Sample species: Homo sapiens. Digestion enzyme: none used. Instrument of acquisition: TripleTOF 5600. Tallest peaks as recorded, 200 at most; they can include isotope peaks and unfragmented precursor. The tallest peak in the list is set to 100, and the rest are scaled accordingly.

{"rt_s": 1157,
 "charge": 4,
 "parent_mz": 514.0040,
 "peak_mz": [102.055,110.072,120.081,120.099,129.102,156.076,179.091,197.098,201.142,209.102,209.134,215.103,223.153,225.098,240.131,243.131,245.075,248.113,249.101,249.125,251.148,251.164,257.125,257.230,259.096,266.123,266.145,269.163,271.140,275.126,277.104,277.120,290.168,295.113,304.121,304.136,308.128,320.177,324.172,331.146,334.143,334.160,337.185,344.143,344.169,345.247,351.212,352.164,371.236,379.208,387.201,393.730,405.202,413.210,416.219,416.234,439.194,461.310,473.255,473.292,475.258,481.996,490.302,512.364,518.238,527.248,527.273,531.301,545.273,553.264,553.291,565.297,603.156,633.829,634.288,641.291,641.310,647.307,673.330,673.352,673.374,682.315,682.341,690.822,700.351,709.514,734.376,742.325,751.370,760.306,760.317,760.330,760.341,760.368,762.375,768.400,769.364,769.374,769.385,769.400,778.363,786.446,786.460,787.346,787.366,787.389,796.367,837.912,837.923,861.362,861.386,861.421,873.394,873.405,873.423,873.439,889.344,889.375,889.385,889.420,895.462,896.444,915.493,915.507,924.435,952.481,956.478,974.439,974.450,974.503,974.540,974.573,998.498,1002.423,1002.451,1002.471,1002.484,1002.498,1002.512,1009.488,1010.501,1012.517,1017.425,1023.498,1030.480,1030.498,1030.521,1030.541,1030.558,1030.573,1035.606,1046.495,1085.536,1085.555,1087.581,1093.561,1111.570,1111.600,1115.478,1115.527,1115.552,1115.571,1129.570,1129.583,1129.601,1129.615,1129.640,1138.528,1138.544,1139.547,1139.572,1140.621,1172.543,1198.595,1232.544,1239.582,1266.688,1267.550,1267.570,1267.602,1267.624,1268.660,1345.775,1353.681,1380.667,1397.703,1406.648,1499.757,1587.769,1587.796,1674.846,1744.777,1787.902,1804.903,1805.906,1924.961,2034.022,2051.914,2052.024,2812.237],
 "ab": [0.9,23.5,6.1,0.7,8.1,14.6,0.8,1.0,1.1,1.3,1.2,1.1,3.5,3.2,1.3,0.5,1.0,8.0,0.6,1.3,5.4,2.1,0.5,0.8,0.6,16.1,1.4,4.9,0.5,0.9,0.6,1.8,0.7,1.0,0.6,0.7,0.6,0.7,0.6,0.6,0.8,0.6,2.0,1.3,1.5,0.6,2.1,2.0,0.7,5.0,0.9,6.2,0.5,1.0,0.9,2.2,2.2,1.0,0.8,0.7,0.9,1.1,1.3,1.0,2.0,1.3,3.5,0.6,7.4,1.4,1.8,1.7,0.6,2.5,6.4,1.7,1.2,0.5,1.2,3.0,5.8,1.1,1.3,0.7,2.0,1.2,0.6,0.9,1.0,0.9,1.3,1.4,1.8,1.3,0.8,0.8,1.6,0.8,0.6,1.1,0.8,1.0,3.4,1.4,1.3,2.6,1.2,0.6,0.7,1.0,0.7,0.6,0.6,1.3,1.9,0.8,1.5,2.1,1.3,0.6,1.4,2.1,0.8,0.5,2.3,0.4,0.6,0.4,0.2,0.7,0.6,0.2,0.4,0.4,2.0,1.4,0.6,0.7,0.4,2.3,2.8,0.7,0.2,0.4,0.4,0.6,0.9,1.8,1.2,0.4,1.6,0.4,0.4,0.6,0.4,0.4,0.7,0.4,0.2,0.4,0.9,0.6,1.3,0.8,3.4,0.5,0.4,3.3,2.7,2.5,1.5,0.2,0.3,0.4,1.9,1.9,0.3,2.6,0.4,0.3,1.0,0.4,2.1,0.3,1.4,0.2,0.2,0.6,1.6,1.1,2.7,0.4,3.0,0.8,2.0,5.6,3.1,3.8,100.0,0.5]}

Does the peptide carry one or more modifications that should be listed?
No.

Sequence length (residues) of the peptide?
The peptide is 18 residues long.

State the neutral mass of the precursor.
Taking the proton mass 1.00728 off the m/z and then multiplying by 4 gives 2051.987 Da.

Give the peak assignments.
ion	m/z
y1 +H	156.076
y2 +L	269.163
y3 +F	416.234
y4 +E	545.273
y5 +K	673.374
y5 2+	337.185
y6 +I	786.446
y6 2+	393.730
y7 +E	915.493
y8 +D	1030.541
y8 3+	344.169
y9 +V	1129.601
y9 2+	565.297
y10 +H	1266.688
y10 2+	633.829
y11 +S	1353.681
y13 +SF	1587.769
y14 +S	1674.846
y14 2+	837.912
y15 +L	1787.902
y16 +H	1924.961
y16 4+	481.996
y17 2+ +A	998.498
b3 +GAH	266.123
b4 +L	379.208
b6 +SS	553.264
b7 +F	700.351
b8 +S	787.366
b9 +H	924.435
b10 +V	1023.498
b11 +D	1138.528
b12 +E	1267.550
b12 2+	634.288
b13 +I	1380.667
b13 2+	690.822
y2-H2O	251.148
y4-H2O	527.273
y6-NH3	769.400
y8-H2O	1012.517
y9-H2O	1111.570
b3-H2O	248.113
b7-H2O	682.341
b8-H2O	769.364
a4	351.212
a9	896.444
a12	1239.582
internal AH	209.102
internal VD	215.103
internal SH	225.098
internal EI	243.131
internal DE	245.075
internal EF-CO	249.125
internal EF	277.120
internal SHV	324.172
internal VDE	344.143
internal HVD	352.164
internal EIK	371.236
internal SHVD	439.194
immonium E	102.055
immonium H	110.072
immonium F	120.081
b11 isotope	1139.547

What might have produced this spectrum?
  GAHLSSFSHVDEIKEFLH (90%)